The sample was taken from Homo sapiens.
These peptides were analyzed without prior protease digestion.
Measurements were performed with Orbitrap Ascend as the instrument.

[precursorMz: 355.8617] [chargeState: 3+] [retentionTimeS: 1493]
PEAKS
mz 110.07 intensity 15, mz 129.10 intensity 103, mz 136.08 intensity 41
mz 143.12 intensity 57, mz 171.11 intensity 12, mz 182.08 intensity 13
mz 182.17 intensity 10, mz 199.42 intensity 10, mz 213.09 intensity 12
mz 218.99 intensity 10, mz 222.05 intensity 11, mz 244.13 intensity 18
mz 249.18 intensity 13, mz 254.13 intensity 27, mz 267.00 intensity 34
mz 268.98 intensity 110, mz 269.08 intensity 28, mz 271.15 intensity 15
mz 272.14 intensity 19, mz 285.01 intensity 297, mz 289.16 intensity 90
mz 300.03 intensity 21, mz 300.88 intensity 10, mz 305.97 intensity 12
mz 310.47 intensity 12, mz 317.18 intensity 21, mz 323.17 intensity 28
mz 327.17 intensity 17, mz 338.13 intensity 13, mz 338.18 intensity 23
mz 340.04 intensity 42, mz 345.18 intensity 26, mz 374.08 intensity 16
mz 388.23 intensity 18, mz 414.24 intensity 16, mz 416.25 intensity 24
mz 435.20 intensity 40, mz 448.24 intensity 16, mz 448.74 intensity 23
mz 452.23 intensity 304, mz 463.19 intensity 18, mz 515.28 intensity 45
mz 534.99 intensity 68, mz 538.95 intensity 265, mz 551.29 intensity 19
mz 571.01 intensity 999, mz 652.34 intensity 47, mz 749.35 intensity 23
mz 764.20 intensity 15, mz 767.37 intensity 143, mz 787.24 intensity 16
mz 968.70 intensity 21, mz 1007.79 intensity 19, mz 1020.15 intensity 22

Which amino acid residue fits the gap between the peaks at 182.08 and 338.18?
A difference of 156.10 is observed; it matches arginine (R), residue mass 156.10.

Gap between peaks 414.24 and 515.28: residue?
Between the peaks lies a gap of 101.04, matching threonine (T), for which the residue mass is 101.05.

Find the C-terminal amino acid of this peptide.
Y (tyrosine).

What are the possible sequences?
AVKDTVNRY
How sure: 0.99

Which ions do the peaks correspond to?
136.08: imm(Y), 143.12: a2, 171.11: b2, 182.08: y1, 327.17: internal-KDT-H2O, 338.18: y2, 345.18: internal-KDT, 414.24: b4, 435.20: y3-NH3, 448.24: y7²⁺, 452.23: y3, 515.28: b5, 551.29: y4, 652.34: y5, 767.37: y6

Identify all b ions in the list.
b2, b4 and b5.

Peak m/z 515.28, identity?
m/z 515.28 is labelled b5, which refers to the first 5 residues (AVKDT), charge 1+.

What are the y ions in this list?
y1, y2, y3, y4, y5, y6 and y7.